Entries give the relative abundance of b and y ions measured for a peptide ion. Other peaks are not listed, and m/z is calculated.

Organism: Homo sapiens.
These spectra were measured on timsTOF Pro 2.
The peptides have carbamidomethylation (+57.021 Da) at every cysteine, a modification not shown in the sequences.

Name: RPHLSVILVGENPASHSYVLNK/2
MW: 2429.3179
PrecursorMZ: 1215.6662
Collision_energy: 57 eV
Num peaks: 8
473.308 40 y4
636.372 43 y5
723.404 71 y6
860.462 84 y7
916.573 100 b8
1015.641 37 b9
1115.584 84 y10
1229.627 27 y11

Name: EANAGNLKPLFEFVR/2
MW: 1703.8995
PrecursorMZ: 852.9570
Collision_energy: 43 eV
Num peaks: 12
386.167 55 b4
550.298 35 y4
557.231 48 b6
670.315 18 b7
697.367 27 y5
810.451 100 y6
907.504 72 y7
1008.547 25 b10
1035.599 36 y8
1148.683 44 y9
1262.726 19 y10
1319.747 26 y11

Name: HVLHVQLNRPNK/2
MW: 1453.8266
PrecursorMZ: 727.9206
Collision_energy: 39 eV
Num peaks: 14
237.135 44 b2
350.219 52 b3
358.208 24 y3
487.278 40 b4
514.310 56 y4
586.346 93 b5
628.353 44 y5
741.437 28 y6
827.489 24 b7
869.495 100 y7
941.532 20 b8
968.564 89 y8
1105.623 43 y9
1218.707 52 y10